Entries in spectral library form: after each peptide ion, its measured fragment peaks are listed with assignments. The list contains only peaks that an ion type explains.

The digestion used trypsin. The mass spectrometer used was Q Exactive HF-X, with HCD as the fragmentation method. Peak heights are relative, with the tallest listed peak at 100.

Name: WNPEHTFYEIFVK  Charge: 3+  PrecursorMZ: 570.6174
120.081/88 imm(F)
129.102/36 y1-H2O
130.087/25 y1-NH3
136.076/61 imm(Y)
147.113/48 y1
159.092/100 imm(W)
243.134/12 int EI
246.181/19 y2
284.103/43 b2-NH3
364.162/10 int PEH
393.248/13 y3
583.306/11 y9-H2O 2+
592.306/22 y9 2+
635.372/9 y5
696.356/9 y11-H2O 2+
696.854/10 y11-NH3 2+
705.360/17 y11 2+
798.433/19 y6
945.510/10 y7
1046.557/18 y8
Probability correct: 99%

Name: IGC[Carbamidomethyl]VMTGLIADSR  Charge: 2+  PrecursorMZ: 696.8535
133.043/45 imm(C(cam))
171.112/23 b2
175.118/44 y1
262.149/68 y2
317.125/18 int GC[Carbamidomethyl]V
331.143/64 b3
448.215/13 y4
731.400/56 y7
832.451/87 y8
946.470/12 y9-NH3
963.493/100 y9
1045.540/17 y10-NH3
1062.555/31 y10
Probability correct: 99%

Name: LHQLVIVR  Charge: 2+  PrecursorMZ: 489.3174
72.081/25 imm(V)
84.045/10 imm(Q-NH3)
86.097/100 imm(L/I)
101.071/6 imm(Q)
110.071/50 imm(H)
112.087/4 imm(R-NH3)
158.093/6 y1-NH3
175.119/40 y1
223.155/30 a2
251.150/96 b2
257.161/5 y2-NH3
266.125/12 int HQ
274.187/4 y2
341.216/4 int QLV
379.208/18 b3
387.271/6 y3
432.774/57 y7 2+
480.805/5 precursor-NH3 2+
486.343/12 y4
599.423/36 y5
710.456/8 y6-NH3
727.482/81 y6
Probability correct: 99%

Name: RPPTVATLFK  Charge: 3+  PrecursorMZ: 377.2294
84.081/21 imm(K-NH3)
86.097/100 imm(L/I)
120.081/67 imm(F)
129.102/29 y1-H2O
130.086/16 y1-NH3
143.118/5 int VA-CO
145.097/7 int AT-CO
147.113/38 y1
171.113/6 int VA
173.092/7 int AT
173.128/9 int TV-CO
187.143/15 int TL-CO
195.112/7 int PP
197.128/5 int TL-H2O
201.123/6 int TV
215.139/14 int TL
217.629/4 b4-H2O 2+
254.161/61 b2
268.166/18 int ATL-H2O
276.169/7 b5 2+
281.173/5 y5-H2O 2+
286.177/5 int ATL
294.180/53 y2
407.264/14 y3
424.267/13 a4
434.250/36 b4-H2O
452.261/49 b4
508.312/21 y4
523.334/12 a5
551.331/20 b5
561.336/11 y5-H2O
579.348/31 y5
678.418/6 y6
Probability correct: 99%